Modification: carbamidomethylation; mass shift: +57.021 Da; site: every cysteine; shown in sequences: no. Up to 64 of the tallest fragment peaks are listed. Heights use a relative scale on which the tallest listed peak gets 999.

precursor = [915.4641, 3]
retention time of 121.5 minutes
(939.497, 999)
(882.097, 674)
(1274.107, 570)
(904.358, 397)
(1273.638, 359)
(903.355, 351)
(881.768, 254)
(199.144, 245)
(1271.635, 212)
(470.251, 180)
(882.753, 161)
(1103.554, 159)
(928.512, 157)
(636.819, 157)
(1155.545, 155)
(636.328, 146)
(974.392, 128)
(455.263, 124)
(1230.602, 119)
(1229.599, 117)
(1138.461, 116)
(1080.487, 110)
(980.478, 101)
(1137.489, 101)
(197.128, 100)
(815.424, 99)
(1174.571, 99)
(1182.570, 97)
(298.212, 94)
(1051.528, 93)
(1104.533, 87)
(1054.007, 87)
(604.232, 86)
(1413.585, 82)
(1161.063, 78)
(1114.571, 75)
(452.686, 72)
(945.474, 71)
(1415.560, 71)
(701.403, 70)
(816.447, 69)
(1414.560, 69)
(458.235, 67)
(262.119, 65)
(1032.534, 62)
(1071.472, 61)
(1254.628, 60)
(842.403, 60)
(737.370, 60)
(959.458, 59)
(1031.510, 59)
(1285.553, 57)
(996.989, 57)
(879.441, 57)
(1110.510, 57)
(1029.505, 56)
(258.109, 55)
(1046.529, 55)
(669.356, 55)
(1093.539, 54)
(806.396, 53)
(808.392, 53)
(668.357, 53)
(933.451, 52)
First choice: ITGADPIFIDADFQSTIPGGPIGGQTR
Confidence: 60%
Measured neutral mass: 2743.370 Da
Matched peaks:
(939.497, 999) y10
(882.097, 674) n/a
(1274.107, 570) n/a
(904.358, 397) n/a
(1273.638, 359) n/a
(903.355, 351) n/a
(881.768, 254) n/a
(199.144, 245) n/a
(1271.635, 212) n/a
(470.251, 180) y10²⁺
(882.753, 161) n/a
(1103.554, 159) n/a
(928.512, 157) b9
(636.819, 157) n/a
(1155.545, 155) n/a
(636.328, 146) n/a
(974.392, 128) n/a
(455.263, 124) n/a
(1230.602, 119) b12+i
(1229.599, 117) b12
(1138.461, 116) n/a
(1080.487, 110) n/a
(980.478, 101) n/a
(1137.489, 101) n/a
(197.128, 100) b2-H2O
(815.424, 99) b8
(1174.571, 99) n/a
(1182.570, 97) n/a
(298.212, 94) n/a
(1051.528, 93) n/a
(1104.533, 87) n/a
(1054.007, 87) n/a
(604.232, 86) n/a
(1413.585, 82) n/a
(1161.063, 78) n/a
(1114.571, 75) b11
(452.686, 72) n/a
(945.474, 71) n/a
(1415.560, 71) n/a
(701.403, 70) n/a
(816.447, 69) n/a
(1414.560, 69) n/a
(458.235, 67) n/a
(262.119, 65) n/a
(1032.534, 62) n/a
(1071.472, 61) n/a
(1254.628, 60) n/a
(842.403, 60) n/a
(737.370, 60) n/a
(959.458, 59) n/a
(1031.510, 59) n/a
(1285.553, 57) n/a
(996.989, 57) n/a
(879.441, 57) n/a
(1110.510, 57) n/a
(1029.505, 56) n/a
(258.109, 55) n/a
(1046.529, 55) n/a
(669.356, 55) n/a
(1093.539, 54) n/a
(806.396, 53) n/a
(808.392, 53) n/a
(668.357, 53) b7
(933.451, 52) n/a

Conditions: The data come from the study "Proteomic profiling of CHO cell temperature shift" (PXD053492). The sample was prepared from Cricetulus griseus. Conditions of this sample: strain: CHO-K1 (monoclonal antibody producing); material: cells; medium: SFM-II; treatment: 37 °C (no shift). Proteins were cut into peptides with trypsin. Fragmentation by HCD; spectra measured on Orbitrap Eclipse.